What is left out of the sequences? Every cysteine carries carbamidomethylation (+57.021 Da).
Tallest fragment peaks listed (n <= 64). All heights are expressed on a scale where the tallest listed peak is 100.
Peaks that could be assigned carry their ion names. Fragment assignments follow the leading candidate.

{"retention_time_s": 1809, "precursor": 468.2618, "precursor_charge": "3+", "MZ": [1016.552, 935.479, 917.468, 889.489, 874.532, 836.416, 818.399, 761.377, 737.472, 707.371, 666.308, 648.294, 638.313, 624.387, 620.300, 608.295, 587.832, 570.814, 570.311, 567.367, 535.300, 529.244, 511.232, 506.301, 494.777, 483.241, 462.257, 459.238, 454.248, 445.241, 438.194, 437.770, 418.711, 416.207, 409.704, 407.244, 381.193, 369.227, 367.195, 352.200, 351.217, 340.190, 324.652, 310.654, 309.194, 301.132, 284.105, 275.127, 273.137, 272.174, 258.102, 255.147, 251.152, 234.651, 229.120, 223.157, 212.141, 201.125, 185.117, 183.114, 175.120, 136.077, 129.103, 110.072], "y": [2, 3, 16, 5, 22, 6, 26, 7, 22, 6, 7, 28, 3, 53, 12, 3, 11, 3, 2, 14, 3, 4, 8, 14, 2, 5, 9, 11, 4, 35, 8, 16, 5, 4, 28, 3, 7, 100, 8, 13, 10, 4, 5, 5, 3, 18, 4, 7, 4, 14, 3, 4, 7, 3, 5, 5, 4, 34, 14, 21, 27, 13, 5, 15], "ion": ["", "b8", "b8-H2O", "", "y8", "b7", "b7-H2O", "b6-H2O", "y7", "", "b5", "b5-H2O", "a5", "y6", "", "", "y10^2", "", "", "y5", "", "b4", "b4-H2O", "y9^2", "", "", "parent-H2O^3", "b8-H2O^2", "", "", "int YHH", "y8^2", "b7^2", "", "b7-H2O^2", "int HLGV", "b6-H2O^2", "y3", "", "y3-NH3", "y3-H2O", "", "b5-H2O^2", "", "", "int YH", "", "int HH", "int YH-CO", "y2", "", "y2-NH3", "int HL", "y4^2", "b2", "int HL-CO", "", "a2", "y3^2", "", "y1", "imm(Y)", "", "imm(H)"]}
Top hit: EVYHHLGVVPPR
Conf.: 99%
Molecular formula: C65H99N19O16
Theoretical neutral mass: 1401.7517 Da
Matched intensity: 82%
Bond coverage: 10 of 11
Residues the ladder does not order: E1-V2

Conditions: The analysed material came from Homo sapiens. The data were collected using HCD fragmentation.